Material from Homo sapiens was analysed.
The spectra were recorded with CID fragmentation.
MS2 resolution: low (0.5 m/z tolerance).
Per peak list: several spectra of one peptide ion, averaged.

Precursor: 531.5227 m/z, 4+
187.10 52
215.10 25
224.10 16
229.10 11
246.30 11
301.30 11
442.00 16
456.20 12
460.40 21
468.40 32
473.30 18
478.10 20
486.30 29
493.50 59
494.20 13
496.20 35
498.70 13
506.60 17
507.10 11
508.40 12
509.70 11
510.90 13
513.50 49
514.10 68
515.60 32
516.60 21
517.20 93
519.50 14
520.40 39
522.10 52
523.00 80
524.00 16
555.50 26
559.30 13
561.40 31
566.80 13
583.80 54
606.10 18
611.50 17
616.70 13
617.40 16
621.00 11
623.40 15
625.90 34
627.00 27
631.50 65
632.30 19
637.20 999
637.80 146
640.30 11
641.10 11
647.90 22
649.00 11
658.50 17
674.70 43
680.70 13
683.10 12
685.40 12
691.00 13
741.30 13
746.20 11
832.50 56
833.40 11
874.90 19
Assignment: TIC(cam)SSVDKLDKVSWEEVK
Est. probability: 90%
Close rivals: n/a
Modifications: carbamidomethylation on C3
Elemental formula: C92H151N23O32S
Explained intensity: 41%
Backbone bonds with an ion: 1 of 17
Protein: Histidine--tRNA ligase, cytoplasmic (HARS1, P12081)
Location: 233-250
Assigned peaks: 187.10 -> a2 | 215.10 -> b2 | 486.30 -> y4-H2O | 637.20 -> y16^3